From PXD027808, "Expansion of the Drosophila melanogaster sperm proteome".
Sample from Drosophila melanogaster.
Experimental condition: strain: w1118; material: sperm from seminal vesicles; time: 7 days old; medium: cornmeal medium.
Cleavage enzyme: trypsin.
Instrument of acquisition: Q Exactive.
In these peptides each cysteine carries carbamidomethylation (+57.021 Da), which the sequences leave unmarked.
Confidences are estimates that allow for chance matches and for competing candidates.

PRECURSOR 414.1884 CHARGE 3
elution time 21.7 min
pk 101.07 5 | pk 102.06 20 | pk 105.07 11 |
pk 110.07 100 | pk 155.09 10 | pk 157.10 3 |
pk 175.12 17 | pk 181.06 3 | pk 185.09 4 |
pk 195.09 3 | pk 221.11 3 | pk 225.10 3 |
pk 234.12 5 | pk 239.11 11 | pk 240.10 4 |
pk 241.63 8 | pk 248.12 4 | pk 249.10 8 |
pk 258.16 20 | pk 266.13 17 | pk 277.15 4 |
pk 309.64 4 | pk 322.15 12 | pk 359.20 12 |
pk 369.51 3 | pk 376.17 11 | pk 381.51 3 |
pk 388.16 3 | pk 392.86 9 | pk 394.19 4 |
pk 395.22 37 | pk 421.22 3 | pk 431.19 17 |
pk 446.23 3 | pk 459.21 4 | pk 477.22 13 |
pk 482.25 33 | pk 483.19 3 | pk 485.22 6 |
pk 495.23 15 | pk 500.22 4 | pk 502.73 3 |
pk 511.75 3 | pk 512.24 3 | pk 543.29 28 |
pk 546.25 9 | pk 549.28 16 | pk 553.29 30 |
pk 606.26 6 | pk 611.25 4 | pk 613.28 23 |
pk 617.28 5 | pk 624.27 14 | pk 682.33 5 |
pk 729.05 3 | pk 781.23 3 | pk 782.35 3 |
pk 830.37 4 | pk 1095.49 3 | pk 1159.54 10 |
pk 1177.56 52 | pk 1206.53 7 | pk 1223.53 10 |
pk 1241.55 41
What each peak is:
imm. H	110.07
y4-CH4SO	482.25
y5-CH4SO	553.29
imm. E	102.06
y2-CH4SO	258.16
b2	266.13
y1	175.12
b4	495.23
b5	624.27
b4-H2O	477.22
y2	322.15
b4-H2O^2	239.11
b3-H2O	376.17
y4	546.25
precursor-CH4SO^3	392.86
b2-NH3	249.10
b5-H2O	606.26
imm. Q	101.07
y6-CH4SO	682.33
y5	617.28
b4^2	248.12
y3	459.21
b3	394.19
b7	782.35
Rank 1: HQQTEASHM(ox)R (very strong)
Modified residues: oxidation on M9
Calculated monoisotopic mass: 1239.5415 Da
Precursor mass error: +1.5 ppm
Matched intensity: 50%
Backbone bonds with an ion: 8 of 9
Neutral mass: 1239.543 Da
Order not fixed by the main ion series: H1-Q2